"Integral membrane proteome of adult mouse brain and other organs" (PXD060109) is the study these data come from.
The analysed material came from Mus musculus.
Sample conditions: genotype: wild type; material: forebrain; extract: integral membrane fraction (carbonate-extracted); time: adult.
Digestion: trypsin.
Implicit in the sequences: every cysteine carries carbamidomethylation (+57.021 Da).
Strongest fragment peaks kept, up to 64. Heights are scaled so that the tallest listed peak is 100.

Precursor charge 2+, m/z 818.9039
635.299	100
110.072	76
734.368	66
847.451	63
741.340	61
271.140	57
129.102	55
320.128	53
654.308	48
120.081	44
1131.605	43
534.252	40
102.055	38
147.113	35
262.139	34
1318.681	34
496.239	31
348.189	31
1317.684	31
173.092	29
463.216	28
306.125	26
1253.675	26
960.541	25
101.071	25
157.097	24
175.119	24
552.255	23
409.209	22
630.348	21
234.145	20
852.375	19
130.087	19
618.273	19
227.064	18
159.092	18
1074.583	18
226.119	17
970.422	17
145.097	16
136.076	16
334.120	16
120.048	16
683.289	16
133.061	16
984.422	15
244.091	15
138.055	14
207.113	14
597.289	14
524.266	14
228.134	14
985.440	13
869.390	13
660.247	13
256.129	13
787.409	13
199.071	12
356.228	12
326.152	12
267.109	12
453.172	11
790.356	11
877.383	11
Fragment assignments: 147.113 = y1, 234.145 = y2, 348.189 = y3, 463.216 = y4, 534.252 = y5, 635.299 = y6, 734.368 = y7, 847.451 = y8, 960.541 = y9, 1074.583 = y10, 1131.605 = y11, 1317.684 = y12, 173.092 = b2, 320.128 = b3, 790.356 = b7, 129.102 = y1-H2O, 130.087 = y1-NH3, 618.273 = y6-NH3, 256.129 = b3-CH4SO, 660.247 = b6-NH3, 145.097 = a2, 159.092 = immonium W, 1318.681 = y12 M+1
Match: TAM(ox)WGNLLVTADNSK (confidence 0.99)
PTMs: oxidation on M3; Precursor mass error: +0.4 ppm; Bond coverage: 13 of 14; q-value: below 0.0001; Source protein: Sodium-driven chloride bicarbonate exchanger (Slc4a10, Q5DTL9); Organism: Mus musculus; Observed mass: 1635.793 Da; Residues whose order the peaks leave open: T1-A2